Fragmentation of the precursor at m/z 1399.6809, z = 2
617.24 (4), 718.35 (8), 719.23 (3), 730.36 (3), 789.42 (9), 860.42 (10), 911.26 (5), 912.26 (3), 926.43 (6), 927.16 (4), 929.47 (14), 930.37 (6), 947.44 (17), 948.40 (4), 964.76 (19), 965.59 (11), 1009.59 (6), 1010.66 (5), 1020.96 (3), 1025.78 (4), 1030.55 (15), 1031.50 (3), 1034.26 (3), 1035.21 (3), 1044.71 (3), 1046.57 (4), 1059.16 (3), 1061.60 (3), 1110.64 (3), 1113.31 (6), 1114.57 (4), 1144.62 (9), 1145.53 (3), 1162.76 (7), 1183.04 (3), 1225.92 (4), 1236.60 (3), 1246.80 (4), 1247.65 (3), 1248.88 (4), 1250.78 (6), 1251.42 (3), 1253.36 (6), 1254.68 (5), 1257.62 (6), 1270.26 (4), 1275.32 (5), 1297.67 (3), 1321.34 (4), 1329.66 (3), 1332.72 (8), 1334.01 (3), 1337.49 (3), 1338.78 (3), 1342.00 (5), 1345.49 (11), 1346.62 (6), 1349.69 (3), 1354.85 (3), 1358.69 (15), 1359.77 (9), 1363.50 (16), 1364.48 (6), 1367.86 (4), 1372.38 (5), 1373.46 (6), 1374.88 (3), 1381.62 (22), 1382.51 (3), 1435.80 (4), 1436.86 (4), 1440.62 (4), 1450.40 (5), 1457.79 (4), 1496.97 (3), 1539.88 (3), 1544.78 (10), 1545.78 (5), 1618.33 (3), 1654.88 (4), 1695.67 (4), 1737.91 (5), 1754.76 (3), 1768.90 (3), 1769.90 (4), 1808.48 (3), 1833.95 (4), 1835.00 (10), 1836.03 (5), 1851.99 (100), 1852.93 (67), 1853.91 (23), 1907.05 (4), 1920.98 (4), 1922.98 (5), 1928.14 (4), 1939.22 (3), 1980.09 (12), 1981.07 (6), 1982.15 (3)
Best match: DGSGSC(cam)LAAGAPPLSVTLNGLAATC(cam)QGPR
P(correct): 0.99
PTMs: carbamidomethylation on C6 and carbamidomethylation on C25; Molecular formula: C115H192N36O41S2; Matched intensity: 54%; Cleavages seen: 14 of 28; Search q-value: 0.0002; Measured neutral mass: 2797.347 Da; Stretches of unproven order: D1-L7, P12-L14, G20-L21, C25-R29
Peak assignments: 617.24: y5; 718.35: y6; 789.42: y7; 860.42: y8; 1030.55: y10; 1144.62: y11; 1257.62: y12; 1358.69: y13; 1457.79: y14; 1544.78: y15; 1851.99: y18; 1922.98: y19; 1980.09: y20; 1061.60: y22^2; 947.44: b11; 1254.68: b14; 1440.62: b16; 1654.88: b18; 1768.90: b19; 1737.91: y17-NH3; 1833.95: y18-H2O; 1835.00: y18-NH3; 730.36: b8-H2O; 929.47: b11-H2O; 1236.60: b14-H2O; 1920.98: b21-H2O; 719.23: y6 13C; 930.37: b11-H2O 13C; 948.40: b11 13C; 1031.50: y10 13C; 1145.53: y11 13C; 1359.77: y13 13C; 1545.78: y15 13C; 1769.90: b19 13C; 1836.03: y18-NH3 13C; 1852.93: y18 13C; 1981.07: y20 13C

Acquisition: Source species: Chlamydomonas reinhardtii. Experimental condition: run type: fraction series; strain: UTEX 2337 (cell wall-less); material: whole cells; extract: nuclear extract (CelLytic PN kit); method: size exclusion fractionation (BioSep-SEC-s4000), Orbitrap Fusion; fraction: 14. Proteolysis was carried out with trypsin. Fragment masses are of low resolution, good to about 0.5 m/z.